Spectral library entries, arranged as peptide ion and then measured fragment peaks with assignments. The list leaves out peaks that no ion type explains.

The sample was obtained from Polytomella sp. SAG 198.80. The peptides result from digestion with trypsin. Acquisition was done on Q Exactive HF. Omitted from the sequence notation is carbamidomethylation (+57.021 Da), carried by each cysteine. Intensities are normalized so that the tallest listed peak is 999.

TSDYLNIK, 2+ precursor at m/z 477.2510
- 852.45 | 454 [y7];
- 765.41 | 999 [y6];
- 650.39 | 763 [y5];
- 506.23 | 185 [int DYLN];
- 487.33 | 433 [y4];
- 479.21 | 111 [int SDYL];
- 392.18 | 168 [int DYL];
- 374.24 | 368 [y3];
- 366.13 | 183 [int SDY];
- 357.21 | 139 [y3-NH3];
- 348.12 | 71 [int SDY-H2O];
- 304.11 | 61 [b3];
- 286.10 | 71 [b3-H2O];
- 260.20 | 101 [y2];
- 189.09 | 146 [b2];
- 161.09 | 188 [a2];
- 147.11 | 147 [y1];
- 136.08 | 246 [Imm-Y];
- 130.09 | 67 [y1-NH3];
- 129.10 | 178 [y1-H2O]
How sure: firm

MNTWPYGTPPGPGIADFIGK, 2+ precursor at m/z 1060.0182
- 1586.81 | 269 [y16];
- 1489.78 | 27 [y15];
- 1326.70 | 57 [y14];
- 1168.63 | 999 [y12];
- 1150.62 | 92 [y12-H2O];
- 1071.58 | 214 [y11];
- 1053.57 | 18 [y11-H2O];
- 974.53 | 171 [y10];
- 956.51 | 15 [y10-H2O];
- 933.39 | 12 [b8-H2O];
- 917.51 | 73 [y9];
- 650.35 | 28 [y6];
- 584.82 | 47 [y12^2];
- 579.31 | 13 [y5];
- 519.29 | 24 [int PPGPGI];
- 515.21 | 25 [b4-H2O];
- 464.29 | 15 [y4];
- 419.19 | 21 [int PYGT];
- 347.14 | 62 [b3];
- 329.13 | 32 [b3-H2O];
- 318.14 | 11 [int PYG];
- 246.09 | 29 [b2]
How sure: firm

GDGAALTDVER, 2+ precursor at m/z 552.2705
- 803.43 | 999 [y7];
- 732.40 | 507 [y6];
- 619.30 | 697 [y5];
- 518.26 | 113 [y4];
- 515.25 | 48 [y10-NH3^2];
- 403.23 | 120 [y3];
- 283.10 | 55 [b4-H2O];
- 230.08 | 70 [b3];
- 175.12 | 159 [y1]
How sure: firm

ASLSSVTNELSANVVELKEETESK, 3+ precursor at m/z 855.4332
- 1562.77 | 955 [y14];
- 1475.74 | 547 [y13];
- 1404.70 | 275 [y12];
- 1290.67 | 457 [y11];
- 1191.61 | 999 [y10];
- 1173.59 | 116 [y10-H2O];
- 1092.53 | 656 [y9];
- 1010.50 | 412 [y18^2];
- 963.48 | 305 [y8];
- 959.96 | 405 [y17^2];
- 951.47 | 77 [y17-NH3^2];
- 894.43 | 97 [y16-NH3^2];
- 850.40 | 384 [y7];
- 838.42 | 290 [y15^2];
- 832.41 | 136 [y7-H2O];
- 829.43 | 52 [y15-H2O^2];
- 781.89 | 259 [y14^2];
- 773.38 | 52 [y14-NH3^2];
- 738.39 | 55 [y13^2];
- 722.31 | 250 [y6];
- 593.28 | 60 [y5];
- 464.23 | 48 [y4];
- 357.18 | 63 [int NEL];
- 345.14 | 101 [int TNE];
- 254.15 | 84 [b3-H2O];
- 234.14 | 54 [y2];
- 201.12 | 54 [int SL];
- 129.10 | 40 [y1-H2O]
How sure: firm